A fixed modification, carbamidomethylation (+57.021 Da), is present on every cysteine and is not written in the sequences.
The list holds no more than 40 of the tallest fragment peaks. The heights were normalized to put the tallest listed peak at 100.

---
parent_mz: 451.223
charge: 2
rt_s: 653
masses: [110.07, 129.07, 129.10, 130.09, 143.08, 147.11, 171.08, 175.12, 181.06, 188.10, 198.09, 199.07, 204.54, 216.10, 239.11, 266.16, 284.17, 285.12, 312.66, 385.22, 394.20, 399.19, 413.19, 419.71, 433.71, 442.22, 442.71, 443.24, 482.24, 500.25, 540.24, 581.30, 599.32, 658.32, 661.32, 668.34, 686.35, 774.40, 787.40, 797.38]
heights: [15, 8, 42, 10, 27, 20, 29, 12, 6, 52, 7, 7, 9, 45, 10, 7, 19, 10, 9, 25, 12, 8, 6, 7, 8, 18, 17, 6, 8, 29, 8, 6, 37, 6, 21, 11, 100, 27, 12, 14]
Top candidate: NTSVDTHK (high, 99%)
Formula: C36H60N12O15
Calculated monoisotopic mass: 900.4301 Da
Protein: Probable JmjC domain-containing histone demethylation protein 2C (JMJD1C, Q15652)
Residues: 628-635
Species: Homo sapiens
Residues whose order the peaks leave open: none
Interpreted peaks:
110.07 imm. H
129.10 y1-H2O
130.09 y1-NH3
147.11 y1
188.10 a2
198.09 b2-H2O
199.07 b2-NH3
216.10 b2
239.11 internal TH
266.16 y2-H2O
284.17 y2
285.12 b3-H2O
385.22 y3
394.20 y7(2+)
442.22 prec-H2O(2+)
442.71 prec-NH3(2+)
482.24 y4-H2O
500.25 y4
581.30 y5-H2O
599.32 y5
668.34 y6-H2O
686.35 y6
787.40 y7

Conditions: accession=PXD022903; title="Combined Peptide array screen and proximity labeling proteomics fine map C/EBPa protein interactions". Sample origin: Homo sapiens. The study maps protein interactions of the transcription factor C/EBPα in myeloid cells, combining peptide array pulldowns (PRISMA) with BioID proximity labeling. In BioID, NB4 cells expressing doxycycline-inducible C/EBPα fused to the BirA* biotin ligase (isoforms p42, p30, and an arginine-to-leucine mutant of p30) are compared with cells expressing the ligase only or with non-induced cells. Sample details: strain: NB4; material: cells; extract: neutravidin pulldown of biotinylated proteins; method: BioID, label-free DDA, Q Exactive HF-X. enzyme=trypsin. The spectra were recorded with HCD fragmentation.